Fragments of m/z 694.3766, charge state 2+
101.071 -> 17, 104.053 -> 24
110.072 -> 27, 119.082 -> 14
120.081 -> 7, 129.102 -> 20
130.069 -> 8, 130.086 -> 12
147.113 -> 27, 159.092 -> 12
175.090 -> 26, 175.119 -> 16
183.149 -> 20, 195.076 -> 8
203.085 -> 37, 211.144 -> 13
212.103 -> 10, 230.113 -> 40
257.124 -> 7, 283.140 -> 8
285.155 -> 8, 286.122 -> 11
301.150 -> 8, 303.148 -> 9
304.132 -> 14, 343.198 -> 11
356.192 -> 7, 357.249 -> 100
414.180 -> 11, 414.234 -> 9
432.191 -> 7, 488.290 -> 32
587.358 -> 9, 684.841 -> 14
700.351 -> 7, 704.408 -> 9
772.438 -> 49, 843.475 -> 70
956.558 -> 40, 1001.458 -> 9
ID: MATQLAGQVMPIK
P(correct): 99%
Modifications: none
Formula: C60H106N16O17S2
Theoretical neutral mass: 1386.7363 Da
Matched intensity: 82%
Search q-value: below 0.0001
Order not shown by the fragments: M1-A2, G7-Q8, P11-I12
Matched peaks: {"y3+": 357.249, "y8+": 843.475, "y7+": 772.438, "y9+": 956.558, "TQ internal": 230.113, "b2+": 203.085, "y4+": 488.290, "y1+": 147.113, "a2+": 175.090, "imm(M)": 104.053, "y1-H2O+": 129.102, "PI-CO internal": 183.149, "imm(Q)": 101.071, "b3+": 304.132, "PI internal": 211.144, "y1-NH3+": 130.086, "TQL internal": 343.198, "b3-H2O+": 286.122, "b4-H2O+": 414.180, "TQ-H2O internal": 212.103, "y5+": 587.358, "ATQL internal": 414.234, "ATQ-H2O internal": 283.140, "GQV internal": 285.155, "ATQ internal": 301.150, "b4+": 432.191, "AGQ internal": 257.124, "AGQV internal": 356.192}

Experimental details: The origin of the sample is Dicentrarchus labrax. Conditions of this sample: material: liver; time: 85 days of feeding. The digest was prepared with trypsin. Recorded on Q Exactive.